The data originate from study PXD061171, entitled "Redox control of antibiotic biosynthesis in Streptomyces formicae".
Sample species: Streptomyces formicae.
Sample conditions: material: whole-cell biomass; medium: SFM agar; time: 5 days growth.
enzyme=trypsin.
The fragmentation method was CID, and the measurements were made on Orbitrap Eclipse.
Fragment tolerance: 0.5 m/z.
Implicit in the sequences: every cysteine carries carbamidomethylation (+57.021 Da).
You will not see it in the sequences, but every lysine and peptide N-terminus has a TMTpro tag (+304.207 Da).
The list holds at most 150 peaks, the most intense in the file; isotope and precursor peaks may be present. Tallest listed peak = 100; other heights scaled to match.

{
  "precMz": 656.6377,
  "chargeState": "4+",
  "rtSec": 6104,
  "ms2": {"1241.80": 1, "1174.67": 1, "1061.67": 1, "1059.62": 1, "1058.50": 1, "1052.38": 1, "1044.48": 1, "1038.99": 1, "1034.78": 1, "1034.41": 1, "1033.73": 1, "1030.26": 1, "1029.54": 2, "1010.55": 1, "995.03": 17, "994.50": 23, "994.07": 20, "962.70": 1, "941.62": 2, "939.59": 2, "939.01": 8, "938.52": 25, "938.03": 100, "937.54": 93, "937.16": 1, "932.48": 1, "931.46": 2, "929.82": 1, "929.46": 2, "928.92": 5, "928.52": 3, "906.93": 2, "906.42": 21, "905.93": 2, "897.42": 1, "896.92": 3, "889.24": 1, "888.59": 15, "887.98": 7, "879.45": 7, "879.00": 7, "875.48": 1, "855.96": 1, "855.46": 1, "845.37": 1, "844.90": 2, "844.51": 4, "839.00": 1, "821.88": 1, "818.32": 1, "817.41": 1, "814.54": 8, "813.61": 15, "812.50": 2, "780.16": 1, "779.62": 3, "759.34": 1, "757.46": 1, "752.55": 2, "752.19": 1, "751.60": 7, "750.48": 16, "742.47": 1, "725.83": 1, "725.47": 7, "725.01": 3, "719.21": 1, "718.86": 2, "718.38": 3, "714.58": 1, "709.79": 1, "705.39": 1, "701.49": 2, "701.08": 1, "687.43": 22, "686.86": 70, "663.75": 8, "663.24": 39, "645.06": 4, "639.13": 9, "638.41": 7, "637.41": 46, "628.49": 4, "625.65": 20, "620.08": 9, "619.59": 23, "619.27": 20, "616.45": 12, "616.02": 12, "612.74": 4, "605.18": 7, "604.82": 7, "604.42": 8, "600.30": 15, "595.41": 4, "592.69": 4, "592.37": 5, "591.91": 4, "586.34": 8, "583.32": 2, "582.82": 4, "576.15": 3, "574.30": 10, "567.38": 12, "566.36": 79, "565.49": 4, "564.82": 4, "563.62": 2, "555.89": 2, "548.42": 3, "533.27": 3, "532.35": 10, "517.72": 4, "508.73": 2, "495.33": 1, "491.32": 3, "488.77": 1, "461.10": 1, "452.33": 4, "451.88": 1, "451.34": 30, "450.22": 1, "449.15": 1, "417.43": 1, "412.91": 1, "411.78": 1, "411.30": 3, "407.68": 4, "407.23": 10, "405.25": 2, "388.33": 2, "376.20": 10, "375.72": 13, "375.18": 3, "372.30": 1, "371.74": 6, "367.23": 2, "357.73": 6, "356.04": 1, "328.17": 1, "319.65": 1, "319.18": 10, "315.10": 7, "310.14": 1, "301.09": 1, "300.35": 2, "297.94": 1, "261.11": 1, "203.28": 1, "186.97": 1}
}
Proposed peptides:
- INPLAPAELVIDHSVIADK: 99%
PTMs: only the fixed ones; Elemental formula: C107[13C]14H201N25[15N]4O34; Calculated monoisotopic mass: 2622.5242 Da; Observed mass: 2622.522 Da
Matched peaks: 451.34 -> y1+ | 566.36 -> y2+ | 637.41 -> y3+ | 319.18 -> y3++ | 750.48 -> y4+ | 375.72 -> y4++ | 906.42 -> y14++ | 941.62 -> y15++ | 532.35 -> b2+ | 813.61 -> b5+ | 407.23 -> b5++ | 844.51 -> b13++ | 887.98 -> b14++ | 938.03 -> b15++ | 994.50 -> b16++ | 1029.54 -> b17++ | 725.47 -> b4-NH3+ | 533.27 -> b2+ 13C | 567.38 -> y2+ 13C | 638.41 -> y3+ 13C | 751.60 -> y4+ 13C | 814.54 -> b5+ 13C